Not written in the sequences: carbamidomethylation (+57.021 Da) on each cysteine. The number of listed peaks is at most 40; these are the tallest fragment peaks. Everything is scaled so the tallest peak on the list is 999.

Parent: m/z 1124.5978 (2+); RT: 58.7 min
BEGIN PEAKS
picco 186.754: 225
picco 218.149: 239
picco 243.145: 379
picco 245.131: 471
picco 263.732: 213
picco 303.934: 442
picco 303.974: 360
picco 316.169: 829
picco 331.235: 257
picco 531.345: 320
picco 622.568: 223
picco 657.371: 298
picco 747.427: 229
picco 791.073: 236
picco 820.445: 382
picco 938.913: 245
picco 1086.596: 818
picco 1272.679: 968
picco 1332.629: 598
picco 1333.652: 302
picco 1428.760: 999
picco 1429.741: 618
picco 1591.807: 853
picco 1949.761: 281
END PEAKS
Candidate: IMAVNKYGVGEPLESESLIAK [0.99]
Modifications: none
Molecular formula: C100H166N24O32S
Monoisotopic mass: 2247.1821 Da
Intensity explained: 65%
Protein match: Titin (Ttn, A2ASS6)
Position in protein: 24500-24520
Protein's organism: Mus musculus
Precursor neutral mass: 2247.181 Da
Residues whose order the peaks leave open: I1-M2, V4-K6, G8-V9, G10-E11, P12-E14, S15-E16, S17-L18, A20-K21
Fragment assignments:
y14	1428.760
y12	1272.679
y15	1591.807
b3	316.169
y10	1086.596
b2	245.131
b7	820.445
internal-NK	243.145
y5	531.345
b6	657.371
y3	331.235
y2	218.149
y7	747.427

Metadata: Sample origin: Mus musculus. For digestion, trypsin was used. Fragmentation was carried out by HCD, with Q Exactive HF as the instrument.